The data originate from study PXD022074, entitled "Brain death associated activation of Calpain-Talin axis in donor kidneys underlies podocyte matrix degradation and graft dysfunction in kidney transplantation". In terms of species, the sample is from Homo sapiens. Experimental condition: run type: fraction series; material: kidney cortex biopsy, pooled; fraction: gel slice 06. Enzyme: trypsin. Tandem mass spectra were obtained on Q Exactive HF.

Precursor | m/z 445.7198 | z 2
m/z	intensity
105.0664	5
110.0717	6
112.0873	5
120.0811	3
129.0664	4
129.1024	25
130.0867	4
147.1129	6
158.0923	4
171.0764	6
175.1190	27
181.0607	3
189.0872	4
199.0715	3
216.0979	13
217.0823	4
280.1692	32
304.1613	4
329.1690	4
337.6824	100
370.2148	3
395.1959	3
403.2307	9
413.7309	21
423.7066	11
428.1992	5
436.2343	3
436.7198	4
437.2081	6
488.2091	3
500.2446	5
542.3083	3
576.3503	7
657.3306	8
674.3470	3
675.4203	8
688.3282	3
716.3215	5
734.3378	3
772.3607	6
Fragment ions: 112.0873 (immonium R-17), 158.0923 (y1-17), 175.1190 (y1), 189.0872 (a2), 199.0715 (b2-18), 217.0823 (b2), 280.1692 (y4^2), 304.1613 (y2), 329.1690 (y5-17^2), 337.6824 (y5^2), 395.1959 (y6^2), 403.2307 (y3), 437.2081 (precursor-17^2), 488.2091 (b4), 500.2446 (int. DRVE), 542.3083 (y4-17), 657.3306 (y5-17), 688.3282 (a6), 716.3215 (b6), 772.3607 (y6-17)
Candidates:
  TDDRVER, 99%
PTMs: none
Chemical formula: C34H59N13O15
Theoretical neutral mass: 889.4254 Da
Precursor error: -0.3 ppm
Share of listed intensity explained: 62%
Bonds covered: 6 of 6
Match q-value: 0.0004
Source protein: Microsomal glutathione S-transferase 1 (MGST1, P10620)
Location: 65-71
Protein's organism: Homo sapiens
Precursor neutral mass: 889.425 Da
Residues whose order the peaks leave open: none